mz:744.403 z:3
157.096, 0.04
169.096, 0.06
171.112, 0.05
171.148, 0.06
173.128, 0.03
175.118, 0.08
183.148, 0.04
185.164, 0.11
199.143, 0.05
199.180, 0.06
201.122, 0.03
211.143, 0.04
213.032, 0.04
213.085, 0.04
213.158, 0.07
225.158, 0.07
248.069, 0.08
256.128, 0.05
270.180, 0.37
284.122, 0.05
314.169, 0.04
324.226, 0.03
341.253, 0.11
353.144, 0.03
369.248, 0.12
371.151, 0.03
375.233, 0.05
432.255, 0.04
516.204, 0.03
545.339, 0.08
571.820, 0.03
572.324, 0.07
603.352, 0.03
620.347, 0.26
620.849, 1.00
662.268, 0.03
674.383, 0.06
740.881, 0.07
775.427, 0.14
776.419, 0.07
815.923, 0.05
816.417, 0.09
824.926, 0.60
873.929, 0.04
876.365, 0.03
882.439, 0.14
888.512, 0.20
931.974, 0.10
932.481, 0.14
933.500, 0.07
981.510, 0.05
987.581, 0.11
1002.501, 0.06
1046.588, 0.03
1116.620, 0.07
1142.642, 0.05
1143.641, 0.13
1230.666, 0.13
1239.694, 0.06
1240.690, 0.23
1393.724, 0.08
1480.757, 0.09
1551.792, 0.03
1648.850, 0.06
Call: VGIVVDPASYNEVLTELREK - 99%
Chemical formula: C99H163N25O33
Calculated mass: 2230.1845 Da
Explained intensity: 57%
Bonds covered: 16 of 19
From protein: Bifunctional purine biosynthesis protein PurH (purH, Q2RGU9)
Observed mass: 2230.187 Da
Order not shown by the fragments: V1-G2, R18-K20
Annotated peaks:
432.255 → y3
545.339 → y4
674.383 → y5
775.427 → y6
888.512 → y7
987.581 → y8
1116.620 → y9
1230.666 → y10
1393.724 → y11
1480.757 → y12
740.881 → y12^2
1551.792 → y13
1648.850 → y14
824.926 → y14^2
882.439 → y15^2
931.974 → y16^2
981.510 → y17^2
157.096 → b2
270.180 → b3
369.248 → b4
815.923 → y14-H2O^2
816.417 → y14-NH3^2
873.929 → y15-NH3^2
341.253 → a4
169.096 → int(PA)
171.112 → int(GI)
171.148 → int(VV-CO)
185.164 → int(IV-CO)
199.143 → int(VV)
213.085 → int(DP)
213.158 → int(IV)
256.128 → int(PAS)
284.122 → int(DPA)
314.169 → int(VVD)
371.151 → int(DPAS)
932.481 → y16^2 13C

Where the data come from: The sample was sourced from Moorella thermoacetica ATCC 39073. Experimental condition: strain: ATCC 39073; material: spores; treatment: sporulation at 55 °C; medium: meat liver agar; extract: total spore protein extract. Digested with trypsin. Which instrument and fragmentation? Exactive Plus and HCD.